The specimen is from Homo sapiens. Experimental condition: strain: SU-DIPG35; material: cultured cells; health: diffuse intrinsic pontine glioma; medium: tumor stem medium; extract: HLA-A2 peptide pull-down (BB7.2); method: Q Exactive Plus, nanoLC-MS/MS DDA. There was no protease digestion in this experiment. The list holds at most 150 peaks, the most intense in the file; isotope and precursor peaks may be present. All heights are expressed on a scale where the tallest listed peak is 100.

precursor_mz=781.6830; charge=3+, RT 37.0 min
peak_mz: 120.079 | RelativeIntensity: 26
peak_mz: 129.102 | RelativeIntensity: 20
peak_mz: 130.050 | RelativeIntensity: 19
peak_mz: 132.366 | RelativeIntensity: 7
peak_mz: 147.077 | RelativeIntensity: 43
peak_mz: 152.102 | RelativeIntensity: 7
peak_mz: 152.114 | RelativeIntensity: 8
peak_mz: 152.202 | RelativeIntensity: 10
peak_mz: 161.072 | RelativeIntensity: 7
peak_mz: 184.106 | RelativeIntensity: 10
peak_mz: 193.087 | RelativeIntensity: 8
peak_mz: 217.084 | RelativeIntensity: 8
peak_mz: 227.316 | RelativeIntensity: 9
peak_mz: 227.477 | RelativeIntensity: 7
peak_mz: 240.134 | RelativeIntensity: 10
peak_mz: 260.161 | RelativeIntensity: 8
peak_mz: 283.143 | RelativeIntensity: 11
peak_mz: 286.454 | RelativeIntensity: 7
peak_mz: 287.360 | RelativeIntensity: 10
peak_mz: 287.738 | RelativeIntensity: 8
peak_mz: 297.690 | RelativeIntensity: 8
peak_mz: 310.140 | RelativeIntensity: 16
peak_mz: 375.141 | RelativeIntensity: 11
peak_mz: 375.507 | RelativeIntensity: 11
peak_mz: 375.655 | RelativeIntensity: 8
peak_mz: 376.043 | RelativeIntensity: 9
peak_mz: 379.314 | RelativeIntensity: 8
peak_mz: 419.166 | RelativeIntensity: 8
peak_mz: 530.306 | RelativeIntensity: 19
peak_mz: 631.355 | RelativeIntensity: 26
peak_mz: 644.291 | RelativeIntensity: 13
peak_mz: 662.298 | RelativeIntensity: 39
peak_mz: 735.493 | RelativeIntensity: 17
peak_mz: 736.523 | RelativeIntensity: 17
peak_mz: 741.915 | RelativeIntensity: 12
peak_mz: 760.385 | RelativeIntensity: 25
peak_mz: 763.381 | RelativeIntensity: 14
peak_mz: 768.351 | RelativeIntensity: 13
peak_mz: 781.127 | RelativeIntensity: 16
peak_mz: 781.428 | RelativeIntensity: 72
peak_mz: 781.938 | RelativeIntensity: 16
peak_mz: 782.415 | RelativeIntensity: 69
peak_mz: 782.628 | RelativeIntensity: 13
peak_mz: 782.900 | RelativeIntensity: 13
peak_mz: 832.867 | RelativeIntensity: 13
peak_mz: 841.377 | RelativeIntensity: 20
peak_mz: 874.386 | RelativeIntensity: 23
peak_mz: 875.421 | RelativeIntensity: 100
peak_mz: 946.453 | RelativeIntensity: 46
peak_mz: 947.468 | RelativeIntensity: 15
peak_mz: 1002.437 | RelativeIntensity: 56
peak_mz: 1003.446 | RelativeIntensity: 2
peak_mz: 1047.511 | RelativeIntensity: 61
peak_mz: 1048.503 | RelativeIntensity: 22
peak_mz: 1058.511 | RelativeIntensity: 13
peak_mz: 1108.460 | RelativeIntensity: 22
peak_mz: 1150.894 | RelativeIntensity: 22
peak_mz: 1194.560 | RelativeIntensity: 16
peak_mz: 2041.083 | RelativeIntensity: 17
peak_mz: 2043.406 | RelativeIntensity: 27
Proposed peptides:
1. KESSETPDQFM[Oxidation]TADETRNLQ (confidence 0.99)
Modified residues: oxidation on M11 | Error: -2.6 ppm | Intensity explained: 48% | Backbone bonds with an ion: 12 of 19 | Protein: CD44 antigen (CD44, P16070) | Taxon: Homo sapiens | Neutral mass: 2342.027 Da
Assigned peaks: imm. F at 120.079, y(1)-NH3 at 130.050, y(1) at 147.077, int. ES at 217.084, b(2)-H2O at 240.134, y(2) at 260.161, y(4) at 530.306, y(5) at 631.355, b(6)-H2O at 644.291, b(6) at 662.298, y(6) at 760.385, y(14)-NH3^2 at 832.867, y(14)^2 at 841.377, b(8) at 874.386, y(7) at 875.421, y(8) at 946.453, b(9) at 1002.437, b(9) isotope at 1003.446, y(9) at 1047.511, y(10) at 1194.560